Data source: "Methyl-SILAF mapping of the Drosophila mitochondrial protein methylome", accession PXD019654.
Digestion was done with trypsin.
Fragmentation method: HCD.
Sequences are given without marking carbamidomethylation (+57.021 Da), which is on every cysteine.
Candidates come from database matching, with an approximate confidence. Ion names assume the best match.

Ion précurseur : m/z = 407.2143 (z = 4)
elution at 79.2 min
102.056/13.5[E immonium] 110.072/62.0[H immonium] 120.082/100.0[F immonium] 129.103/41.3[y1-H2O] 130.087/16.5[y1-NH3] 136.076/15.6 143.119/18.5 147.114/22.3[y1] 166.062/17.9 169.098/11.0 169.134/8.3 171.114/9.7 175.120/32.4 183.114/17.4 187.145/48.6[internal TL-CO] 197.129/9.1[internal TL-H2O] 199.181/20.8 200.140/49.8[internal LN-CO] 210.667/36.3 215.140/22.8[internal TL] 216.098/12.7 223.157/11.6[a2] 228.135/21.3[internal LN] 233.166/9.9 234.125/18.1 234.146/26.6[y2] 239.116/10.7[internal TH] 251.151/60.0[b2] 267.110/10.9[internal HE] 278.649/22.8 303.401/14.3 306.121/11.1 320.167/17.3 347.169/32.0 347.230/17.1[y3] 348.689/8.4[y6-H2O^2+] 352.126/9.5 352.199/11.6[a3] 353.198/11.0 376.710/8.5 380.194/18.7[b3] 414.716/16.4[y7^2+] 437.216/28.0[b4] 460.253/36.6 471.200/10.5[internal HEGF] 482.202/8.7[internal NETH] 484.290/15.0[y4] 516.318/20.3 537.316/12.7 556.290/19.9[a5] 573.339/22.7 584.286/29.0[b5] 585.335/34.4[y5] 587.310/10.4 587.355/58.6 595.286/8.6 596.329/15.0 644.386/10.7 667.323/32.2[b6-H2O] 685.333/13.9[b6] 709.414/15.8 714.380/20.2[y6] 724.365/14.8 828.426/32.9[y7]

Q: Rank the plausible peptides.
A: IHEGFTLNETHLSK
Estimated probability: 99%